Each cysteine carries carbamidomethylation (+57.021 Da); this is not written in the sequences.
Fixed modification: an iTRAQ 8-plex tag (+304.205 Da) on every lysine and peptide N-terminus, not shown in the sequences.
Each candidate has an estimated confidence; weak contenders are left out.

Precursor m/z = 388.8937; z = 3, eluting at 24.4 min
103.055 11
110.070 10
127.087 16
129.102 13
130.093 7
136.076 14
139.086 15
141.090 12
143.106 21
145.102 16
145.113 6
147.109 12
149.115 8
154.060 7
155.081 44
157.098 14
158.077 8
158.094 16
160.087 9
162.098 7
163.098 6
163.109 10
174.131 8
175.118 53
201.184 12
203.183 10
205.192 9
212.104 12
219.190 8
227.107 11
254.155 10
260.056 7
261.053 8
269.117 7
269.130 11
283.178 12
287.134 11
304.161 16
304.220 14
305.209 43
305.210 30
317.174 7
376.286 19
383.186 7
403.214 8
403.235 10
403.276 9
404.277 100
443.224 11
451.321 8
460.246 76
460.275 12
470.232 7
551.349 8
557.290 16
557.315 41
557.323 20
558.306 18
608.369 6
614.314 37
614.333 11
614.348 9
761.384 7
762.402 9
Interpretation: VFGPGVER
Conf.: confident, 99%
Molecular formula: C46[13C]7H85N14[15N]O14; Matched intensity: 41%; Backbone bonds with an ion: 7 of 7; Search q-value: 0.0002; Protein match: Calponin-homology (CH) domain-containing protein (FLNB, A0ABI7YC43); Protein positions: 747-754; Observed mass: 1163.659 Da
Fragment ions: b1 (404.277), y4 (460.246), y1 (175.118), y5 (557.315), intact tag (305.210), a1 (376.286), y1-NH3 (158.094), y2 (304.161), int. GPG (212.104), y2-NH3 (287.134), y6 (614.333), y4-NH3 (443.224), y3 (403.235), b2 (551.349), y7 (761.384), b3 (608.369)

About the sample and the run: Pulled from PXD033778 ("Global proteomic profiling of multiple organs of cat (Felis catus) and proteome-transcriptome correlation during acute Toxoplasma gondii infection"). The material is from Felis catus. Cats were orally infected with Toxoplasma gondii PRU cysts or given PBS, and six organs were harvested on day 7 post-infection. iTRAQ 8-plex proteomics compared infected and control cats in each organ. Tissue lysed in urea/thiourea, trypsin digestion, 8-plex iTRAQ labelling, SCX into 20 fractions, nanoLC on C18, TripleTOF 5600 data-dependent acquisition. Conditions of this sample: time: 7 days post-infection. The protease used was trypsin. Acquired on TripleTOF 5600.